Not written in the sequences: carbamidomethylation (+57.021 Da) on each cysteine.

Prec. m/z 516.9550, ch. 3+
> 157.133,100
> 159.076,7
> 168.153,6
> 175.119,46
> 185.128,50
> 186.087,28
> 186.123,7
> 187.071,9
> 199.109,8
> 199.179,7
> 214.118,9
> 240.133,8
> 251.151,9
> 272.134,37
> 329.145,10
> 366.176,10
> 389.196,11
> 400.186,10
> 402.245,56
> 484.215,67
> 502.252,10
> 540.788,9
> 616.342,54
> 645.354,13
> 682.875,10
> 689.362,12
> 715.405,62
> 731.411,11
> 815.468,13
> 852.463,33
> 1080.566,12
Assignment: ALANVDLHVVDGLGR (very high)
Modified residues: none; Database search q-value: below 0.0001; From protein: AMB antimetabolite synthetase AmbE (ambE, Q9I1H3); Protein positions: 763-777; Neutral mass: 1547.843 Da
Identified fragments: 157.133 is a(2), 175.119 is y(1), 185.128 is b(2), 186.087 is internal AN, 186.123 is internal NV-CO, 214.118 is internal NV, 251.151 is internal LH, 329.145 is internal NVD, 366.176 is internal DLH, 402.245 is y(4), 540.788 is y(10)++, 616.342 is y(6), 682.875 is y(13)++, 715.405 is y(7), 852.463 is y(8), 1080.566 is y(10)

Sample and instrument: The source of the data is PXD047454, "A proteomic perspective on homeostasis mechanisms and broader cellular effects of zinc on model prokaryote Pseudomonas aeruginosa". Organism(s): Pseudomonas aeruginosa PAO1. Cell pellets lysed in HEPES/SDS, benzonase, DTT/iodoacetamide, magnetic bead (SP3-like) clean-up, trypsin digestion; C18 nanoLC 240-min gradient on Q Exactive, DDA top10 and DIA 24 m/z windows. Sample details: material: cells; medium: M9 minimal medium; time: 16 h (mid-log phase). Protein cleavage by trypsin. Spectra from Q Exactive.